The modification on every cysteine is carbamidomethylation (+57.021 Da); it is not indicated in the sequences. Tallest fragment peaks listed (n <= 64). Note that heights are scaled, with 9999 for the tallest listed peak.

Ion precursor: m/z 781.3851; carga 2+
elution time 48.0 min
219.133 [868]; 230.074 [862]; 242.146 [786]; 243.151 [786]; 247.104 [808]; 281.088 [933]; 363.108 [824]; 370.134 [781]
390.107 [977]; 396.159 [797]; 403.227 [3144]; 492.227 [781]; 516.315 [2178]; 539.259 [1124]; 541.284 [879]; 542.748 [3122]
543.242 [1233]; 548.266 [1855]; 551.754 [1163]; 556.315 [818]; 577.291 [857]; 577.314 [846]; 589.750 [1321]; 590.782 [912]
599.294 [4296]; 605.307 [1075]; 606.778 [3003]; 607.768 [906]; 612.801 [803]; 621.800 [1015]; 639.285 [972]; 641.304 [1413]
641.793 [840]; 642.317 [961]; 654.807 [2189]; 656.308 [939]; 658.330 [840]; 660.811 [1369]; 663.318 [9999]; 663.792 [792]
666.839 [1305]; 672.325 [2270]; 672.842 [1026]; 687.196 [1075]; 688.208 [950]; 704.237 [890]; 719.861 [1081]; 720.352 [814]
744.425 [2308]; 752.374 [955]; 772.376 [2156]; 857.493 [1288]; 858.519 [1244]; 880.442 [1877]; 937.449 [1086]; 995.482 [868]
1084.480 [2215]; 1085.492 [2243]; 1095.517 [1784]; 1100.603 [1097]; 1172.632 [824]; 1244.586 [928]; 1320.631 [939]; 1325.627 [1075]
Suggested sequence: LQPHEFQGGTFTIS
Match probability: 0.99
Alternative assignments: n/a
PTMs: none | Chemical formula: C71H104N18O22 | Calculated mass: 1560.7573 Da | Protein: Dihydrolipoyllysine-residue acetyltransferase component of pyruvate dehydrogenase complex, mitochondrial (DLAT, P10515) | Position in protein: 553-566 | Species: Homo sapiens | Order taken from the database: L1-Q2, P3-E5, G9-T10, I13-S14
What each peak is: 219.13 y2 | 242.15 b2 | 539.26 b10-18^2 | 548.27 b10^2 | 577.31 a5 | 605.31 b5 | 612.80 b11-18^2 | 621.80 b11^2 | 660.81 y12^2 | 663.32 b12-18^2 | 672.33 b12^2 | 719.86 b13-18^2 | 720.35 b13-17^2 | 752.37 b6 | 772.38 parent-18^2 | 880.44 b7 | 937.45 b8 | 1095.52 b10 | 1320.63 y12 | 1325.63 b12-18

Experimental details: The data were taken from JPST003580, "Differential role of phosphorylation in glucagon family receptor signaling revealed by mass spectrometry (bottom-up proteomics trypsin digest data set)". Sample organism: Homo sapiens. Experimental condition: strain: FreeStyle 293-F; material: cells; treatment: biotinylated GCGR agonist; dose: 1 µM; time: 10 min. The sample was digested using trypsin.